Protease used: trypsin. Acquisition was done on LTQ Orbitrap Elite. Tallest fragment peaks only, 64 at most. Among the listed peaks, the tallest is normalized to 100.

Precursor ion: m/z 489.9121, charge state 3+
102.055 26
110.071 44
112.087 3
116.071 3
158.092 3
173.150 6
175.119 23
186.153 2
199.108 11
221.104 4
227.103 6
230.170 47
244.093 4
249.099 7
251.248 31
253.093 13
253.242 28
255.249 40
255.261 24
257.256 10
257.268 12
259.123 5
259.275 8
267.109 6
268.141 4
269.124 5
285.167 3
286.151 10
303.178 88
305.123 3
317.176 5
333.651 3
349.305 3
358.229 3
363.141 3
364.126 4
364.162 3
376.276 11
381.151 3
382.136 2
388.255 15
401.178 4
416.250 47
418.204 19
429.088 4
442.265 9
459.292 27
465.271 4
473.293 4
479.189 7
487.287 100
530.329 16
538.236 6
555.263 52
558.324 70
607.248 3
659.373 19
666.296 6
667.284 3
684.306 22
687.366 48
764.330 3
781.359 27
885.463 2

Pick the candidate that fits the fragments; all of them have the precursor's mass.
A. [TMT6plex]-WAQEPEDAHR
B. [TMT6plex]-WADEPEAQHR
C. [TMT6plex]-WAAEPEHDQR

C, sequence [TMT6plex]-WAAEPEHDQR. b and y ion matches: 3 for A, 3 for B and 10 for C.

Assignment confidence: 99%
Peak annotations: 175.12 = y1; 303.18 = y2; 418.20 = y3; 555.26 = y4; 684.31 = y5; 781.36 = y6; 416.25 = b1; 487.29 = b2; 558.32 = b3; 687.37 = b4; 158.09 = y1-NH3; 285.17 = y2-H2O; 286.15 = y2-NH3; 401.18 = y3-NH3; 538.24 = y4-NH3; 666.30 = y5-H2O; 667.28 = y5-NH3; 333.65 = y5-H2O^2; 764.33 = y6-NH3; 388.26 = a1; 459.29 = a2; 530.33 = a3; 659.37 = a4; 199.11 = internal EP-CO; 227.10 = internal EP; 244.09 = internal DQ; 249.10 = internal EH-H2O; 253.09 = internal HD; 267.11 = internal EH; 364.13 = internal EHD-H2O; 364.16 = internal PEH; 381.15 = internal HDQ; 382.14 = internal EHD; 479.19 = internal PEHD; 607.25 = internal PEHDQ; 102.06 = immonium E; 110.07 = immonium H; 112.09 = immonium R-NH3; 230.17 = whole tag